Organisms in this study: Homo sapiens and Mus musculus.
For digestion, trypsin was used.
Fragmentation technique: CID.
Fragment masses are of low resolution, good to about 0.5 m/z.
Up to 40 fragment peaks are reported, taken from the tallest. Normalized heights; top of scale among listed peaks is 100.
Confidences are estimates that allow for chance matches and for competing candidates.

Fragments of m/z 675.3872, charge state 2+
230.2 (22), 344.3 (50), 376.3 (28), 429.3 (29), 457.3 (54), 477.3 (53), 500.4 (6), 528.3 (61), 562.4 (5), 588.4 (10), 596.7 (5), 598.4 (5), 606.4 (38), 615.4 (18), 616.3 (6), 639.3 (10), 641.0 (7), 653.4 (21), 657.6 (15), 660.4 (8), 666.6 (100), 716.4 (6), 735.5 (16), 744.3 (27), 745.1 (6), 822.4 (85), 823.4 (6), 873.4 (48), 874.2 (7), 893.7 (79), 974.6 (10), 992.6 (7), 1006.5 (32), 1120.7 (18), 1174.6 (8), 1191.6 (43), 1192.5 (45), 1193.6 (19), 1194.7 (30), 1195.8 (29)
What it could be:
1) [TMT6plex]-NLASEETK[TMT6plex] - firm
Bonds covered: 7 of 7 | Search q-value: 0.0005 | From protein: Structural maintenance of chromosomes protein 2 (Smc2, Q8CG48)
Assignments: 666.6 = prec-H2O²⁺, 822.4 = y5, 893.7 = y6, 528.3 = b3, 457.3 = b2, 477.3 = y2, 344.3 = b1, 873.4 = b6, 606.4 = y3, 1006.5 = y7, 429.3 = a2, 376.3 = y1, 744.3 = b5, 615.4 = b4, 735.5 = y4, 974.6 = b7, 588.4 = y3-H2O, 616.3 = b4 M+1, 500.4 = a3, 823.4 = y5 M+1, 716.4 = a5, 598.4 = b4-NH3